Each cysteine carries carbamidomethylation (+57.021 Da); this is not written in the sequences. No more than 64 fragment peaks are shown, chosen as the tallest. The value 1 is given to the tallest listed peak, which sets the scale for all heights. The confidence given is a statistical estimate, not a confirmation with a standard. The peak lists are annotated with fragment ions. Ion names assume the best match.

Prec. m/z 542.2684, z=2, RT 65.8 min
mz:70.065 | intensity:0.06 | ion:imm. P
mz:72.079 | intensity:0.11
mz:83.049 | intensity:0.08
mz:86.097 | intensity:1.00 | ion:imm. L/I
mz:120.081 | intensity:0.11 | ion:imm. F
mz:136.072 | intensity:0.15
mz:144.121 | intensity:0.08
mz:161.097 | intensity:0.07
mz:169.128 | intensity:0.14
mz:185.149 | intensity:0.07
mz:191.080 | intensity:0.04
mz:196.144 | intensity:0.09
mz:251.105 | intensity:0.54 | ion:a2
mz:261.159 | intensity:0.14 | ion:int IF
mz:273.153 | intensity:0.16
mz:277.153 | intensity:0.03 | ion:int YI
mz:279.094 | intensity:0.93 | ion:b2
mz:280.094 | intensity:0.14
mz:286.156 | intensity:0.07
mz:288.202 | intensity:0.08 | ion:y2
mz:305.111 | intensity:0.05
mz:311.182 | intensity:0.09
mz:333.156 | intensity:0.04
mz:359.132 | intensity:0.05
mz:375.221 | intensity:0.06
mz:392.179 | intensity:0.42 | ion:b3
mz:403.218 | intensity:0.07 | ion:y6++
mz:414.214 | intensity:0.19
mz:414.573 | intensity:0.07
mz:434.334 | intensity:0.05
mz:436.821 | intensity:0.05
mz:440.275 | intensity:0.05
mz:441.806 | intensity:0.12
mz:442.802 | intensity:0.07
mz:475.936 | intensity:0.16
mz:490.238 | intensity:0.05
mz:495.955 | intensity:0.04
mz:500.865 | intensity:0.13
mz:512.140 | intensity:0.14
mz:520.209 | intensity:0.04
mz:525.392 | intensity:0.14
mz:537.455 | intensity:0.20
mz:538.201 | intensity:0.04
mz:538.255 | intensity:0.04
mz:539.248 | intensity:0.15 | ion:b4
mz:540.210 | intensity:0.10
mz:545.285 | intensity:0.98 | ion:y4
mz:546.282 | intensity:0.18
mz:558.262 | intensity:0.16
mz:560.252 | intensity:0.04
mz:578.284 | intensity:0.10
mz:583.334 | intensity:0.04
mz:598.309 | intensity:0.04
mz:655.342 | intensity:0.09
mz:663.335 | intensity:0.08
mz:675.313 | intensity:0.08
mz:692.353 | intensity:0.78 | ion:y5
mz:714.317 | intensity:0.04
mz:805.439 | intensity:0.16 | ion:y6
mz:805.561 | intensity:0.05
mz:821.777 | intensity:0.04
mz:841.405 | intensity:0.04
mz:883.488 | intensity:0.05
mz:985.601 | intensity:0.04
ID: DYIFPCLR
Assignment confidence: very likely
Modified residues: only the fixed ones
Chemical formula: C50H74N12O13S
Mass error: +0.3 ppm
Bond coverage: 4 of 7
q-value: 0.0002
From protein: argininosuccinate synthase (L484_002180, W9S1K2)

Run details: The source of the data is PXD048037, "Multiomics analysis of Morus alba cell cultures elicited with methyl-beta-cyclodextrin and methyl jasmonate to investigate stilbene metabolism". Material from Morus alba was analysed. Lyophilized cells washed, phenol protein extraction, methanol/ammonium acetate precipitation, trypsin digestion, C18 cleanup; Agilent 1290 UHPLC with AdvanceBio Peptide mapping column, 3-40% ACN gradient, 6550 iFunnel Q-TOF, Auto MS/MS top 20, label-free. Digested with trypsin. How were the spectra acquired? On 6550 iFunnel Q-TOF LC/MS, using CID.